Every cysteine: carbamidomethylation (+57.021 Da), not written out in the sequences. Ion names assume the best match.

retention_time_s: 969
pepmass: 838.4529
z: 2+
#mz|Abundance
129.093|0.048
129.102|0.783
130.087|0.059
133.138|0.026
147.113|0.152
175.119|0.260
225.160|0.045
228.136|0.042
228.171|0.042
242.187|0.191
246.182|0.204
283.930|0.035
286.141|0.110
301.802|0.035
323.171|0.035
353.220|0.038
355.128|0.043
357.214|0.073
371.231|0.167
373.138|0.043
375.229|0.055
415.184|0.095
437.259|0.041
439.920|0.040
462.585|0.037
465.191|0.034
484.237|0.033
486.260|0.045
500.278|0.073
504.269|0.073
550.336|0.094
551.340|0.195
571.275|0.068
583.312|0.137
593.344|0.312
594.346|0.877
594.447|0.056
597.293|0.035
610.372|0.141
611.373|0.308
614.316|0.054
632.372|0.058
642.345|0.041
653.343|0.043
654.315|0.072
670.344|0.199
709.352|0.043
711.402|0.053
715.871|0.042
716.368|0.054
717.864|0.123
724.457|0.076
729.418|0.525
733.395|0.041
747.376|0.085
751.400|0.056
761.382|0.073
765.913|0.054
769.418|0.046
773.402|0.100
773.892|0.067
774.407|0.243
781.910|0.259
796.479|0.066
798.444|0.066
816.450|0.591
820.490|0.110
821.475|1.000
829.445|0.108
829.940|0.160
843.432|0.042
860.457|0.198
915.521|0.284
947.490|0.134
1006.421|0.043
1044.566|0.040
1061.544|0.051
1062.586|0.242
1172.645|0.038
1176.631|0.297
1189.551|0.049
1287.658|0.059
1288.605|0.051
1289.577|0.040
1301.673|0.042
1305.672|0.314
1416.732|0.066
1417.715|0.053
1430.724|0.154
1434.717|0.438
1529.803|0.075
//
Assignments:
129.102,y1-H2O+
816.450,y7+
729.418,y6+
1434.717,y12+
1305.672,y11+
1176.631,y10+
915.521,y8+
781.910,y13++
1062.586,y9+
246.182,y2+
860.457,b7+
242.187,b2+
371.231,b3+
829.940,precursor-NH3++
1430.724,b12+
147.113,y1+
583.312,int(PKEEV)
947.490,b8+
717.864,y12++
829.445,precursor-H2O++
773.402,y13-NH3++
1529.803,b13+
357.214,y3-H2O+
500.278,b4+
504.269,y4+
761.382,b6+
798.444,y7-H2O+
130.087,y1-NH3+
1287.658,y11-H2O+
632.372,y5+
375.229,y3+
716.368,b12++ 13C
614.316,b5+
711.402,y6-H2O+
225.160,b2-NH3+
486.260,y4-H2O+
355.128,int(EEN-H2O)
709.352,y12-NH3++
653.343,y11++
373.138,int(EEN)
843.432,b7-NH3+
228.171,y2-H2O+
715.871,b12++
1301.673,b11+
642.345,b11-H2O++
733.395,a6+
1044.566,y9-H2O+
1172.645,b10+
353.220,b3-H2O+
597.293,b5-NH3+
ID: IKEENFVSPKEEVK
P(correct): 90%
PTMs: none
Elemental formula: C75H122N18O25
Calculated monoisotopic mass: 1674.8829 Da
Precursor mass error: +5.0 ppm
Explained intensity: 57%
Cleavages seen: 13 of 13
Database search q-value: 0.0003
Protein: Insulin-like growth factor 2 mRNA-binding protein 3 (IGF2BP3, O00425)
Location: 474-487
Observed mass: 1674.891 Da
Residues the ladder does not order: none

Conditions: The biological material was derived from Homo sapiens. The sample: strain: HepG2; material: cell lysate; extract: biotinylated RNA probe streptavidin pull-down; fraction: gel band 04. Protein digestion was performed with trypsin. The peptides were measured on Orbitrap Fusion Lumos.